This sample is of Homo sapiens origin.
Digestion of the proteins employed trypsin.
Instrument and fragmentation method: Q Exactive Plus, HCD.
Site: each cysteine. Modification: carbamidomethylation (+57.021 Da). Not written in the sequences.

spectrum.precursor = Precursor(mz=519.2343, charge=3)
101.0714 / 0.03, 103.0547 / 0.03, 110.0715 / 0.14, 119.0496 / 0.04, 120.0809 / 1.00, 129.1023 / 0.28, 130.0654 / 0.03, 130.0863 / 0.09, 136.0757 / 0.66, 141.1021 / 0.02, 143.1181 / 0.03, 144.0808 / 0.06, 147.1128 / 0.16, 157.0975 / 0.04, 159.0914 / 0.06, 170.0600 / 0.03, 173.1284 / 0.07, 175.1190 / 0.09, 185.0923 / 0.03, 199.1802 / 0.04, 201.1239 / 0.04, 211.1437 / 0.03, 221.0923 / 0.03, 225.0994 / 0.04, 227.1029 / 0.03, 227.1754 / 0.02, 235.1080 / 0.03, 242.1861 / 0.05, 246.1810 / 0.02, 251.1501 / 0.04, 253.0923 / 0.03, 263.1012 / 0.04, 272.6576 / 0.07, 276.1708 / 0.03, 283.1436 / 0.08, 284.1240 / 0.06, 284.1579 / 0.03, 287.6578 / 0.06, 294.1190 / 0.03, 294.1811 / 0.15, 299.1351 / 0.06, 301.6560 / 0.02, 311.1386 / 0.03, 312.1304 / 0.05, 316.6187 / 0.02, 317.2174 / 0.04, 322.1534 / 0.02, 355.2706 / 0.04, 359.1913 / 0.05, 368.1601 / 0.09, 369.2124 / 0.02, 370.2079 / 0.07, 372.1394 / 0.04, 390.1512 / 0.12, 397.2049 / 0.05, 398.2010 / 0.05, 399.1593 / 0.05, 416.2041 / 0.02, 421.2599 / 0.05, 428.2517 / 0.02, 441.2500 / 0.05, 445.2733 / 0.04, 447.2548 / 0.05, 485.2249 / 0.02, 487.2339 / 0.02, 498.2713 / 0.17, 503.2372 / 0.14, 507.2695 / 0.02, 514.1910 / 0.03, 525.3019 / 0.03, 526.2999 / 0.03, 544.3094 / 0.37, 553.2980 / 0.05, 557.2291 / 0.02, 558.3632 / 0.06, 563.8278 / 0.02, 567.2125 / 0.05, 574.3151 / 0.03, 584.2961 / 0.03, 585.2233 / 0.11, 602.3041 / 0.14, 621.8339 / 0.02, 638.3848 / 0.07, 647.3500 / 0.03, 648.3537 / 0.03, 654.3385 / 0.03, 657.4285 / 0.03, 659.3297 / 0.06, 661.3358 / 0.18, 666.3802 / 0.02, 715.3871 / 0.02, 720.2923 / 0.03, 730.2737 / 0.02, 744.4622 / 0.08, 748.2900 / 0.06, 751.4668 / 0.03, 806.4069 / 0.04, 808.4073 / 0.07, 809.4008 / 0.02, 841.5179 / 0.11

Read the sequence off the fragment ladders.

Precursor neutral mass is 1554.681 Da (m/z 519.2343, charge state 3+).

y series, read from the C-terminus, starting from water plus a proton (19.018):
y1 147.1128: +128.0950 = K
y2 294.1811: +147.0683 = F
y3 441.2500: +147.0689 = F
y4 498.2713: +57.0213 = G
y5 661.3358: +163.0645 = Y
y6 808.4073: +147.0715 = F
Going from the last y ion to the whole peptide (MH+): 747.28 = a gap, left open

b-ion ladder, read starting at the N-terminus, from a single proton (1.007):
b ion 312.1304: +311.1231 = a gap, left open
b ion 399.1593: +87.0289 = S
b ion 514.1910: +115.0317 = perhaps D
b ion 585.2233: +71.0323 = A
b ion 748.2900: +163.0667 = Y

What the steps support is <gap 311.1231>S<gap 115.0317>AYFYGFFK; they leave the rest open.

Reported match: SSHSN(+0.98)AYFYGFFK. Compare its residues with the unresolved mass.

Gap 311.1231 -> SSH (311.123)
Gap 115.0317 -> N(+0.98) (115.027)
Whole peptide: calculated 1554.678 Da, measured 1554.681.

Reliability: 99%
Peak annotations:
mz,ion
110.0715,Imm-H
120.0809,Imm-F
129.1023,y1-H2O
130.0863,y1-NH3
136.0757,Imm-Y
147.1128,y1
221.0923,internal YG
225.0994,internal SH
235.1080,internal AY
276.1708,y2-H2O
283.1436,internal YF-CO
294.1190,b3-H2O
294.1811,y2
311.1386,internal YF
312.1304,b3
368.1601,internal FYG
399.1593,b4
441.2500,y3
498.2713,y4
514.1910,b5
557.2291,a6
567.2125,b6-H2O
585.2233,b6
661.3358,y5
720.2923,a7
730.2737,b7-H2O
748.2900,b7
808.4073,y6